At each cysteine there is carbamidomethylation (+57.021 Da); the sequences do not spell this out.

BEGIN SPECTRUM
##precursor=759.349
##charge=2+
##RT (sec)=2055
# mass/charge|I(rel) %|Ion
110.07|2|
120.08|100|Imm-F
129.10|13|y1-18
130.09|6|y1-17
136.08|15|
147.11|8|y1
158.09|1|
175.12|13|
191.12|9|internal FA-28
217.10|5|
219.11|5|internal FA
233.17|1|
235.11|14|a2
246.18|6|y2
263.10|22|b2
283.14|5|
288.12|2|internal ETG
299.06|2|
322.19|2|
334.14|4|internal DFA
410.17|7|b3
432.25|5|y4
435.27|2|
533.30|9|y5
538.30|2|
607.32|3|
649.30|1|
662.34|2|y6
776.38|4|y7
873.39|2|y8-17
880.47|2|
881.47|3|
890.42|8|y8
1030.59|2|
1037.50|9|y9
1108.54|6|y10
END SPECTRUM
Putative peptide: FDFAFNNETGEVK
Probability: 99%
Modifications: none | Formula: C69H96N16O23 | Calculated mass: 1516.6834 Da | Bonds covered: 10 of 12 | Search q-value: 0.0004 | Protein: Trypanothione synthetase (LMXM_27_1870, E9AZ89) | Measured neutral mass: 1516.683 Da | Residues whose order the peaks leave open: F1-D2, G10-E11

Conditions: The sample under study is from Leishmania mexicana MHOM/GT/2001/U1103. Calcium shock and shearing, sucrose gradient centrifugation, 1% octylglucoside soluble/insoluble split; SDS-PAGE lanes cut into eight gel slices, TCEP/iodoacetamide, PNGase F deglycosylation, trypsin digestion, C18 desalting; Ultimate 3000 RSLCnano coupled to Q Exactive Orbitrap. The sample: run type: fraction series; time: promastigote stage; material: deflagellated cell bodies; extract: detergent-soluble (1% octylglucoside supernatant); fraction: gel slice 3. Proteolytic enzyme: trypsin. Tandem mass spectra were obtained on Q Exactive.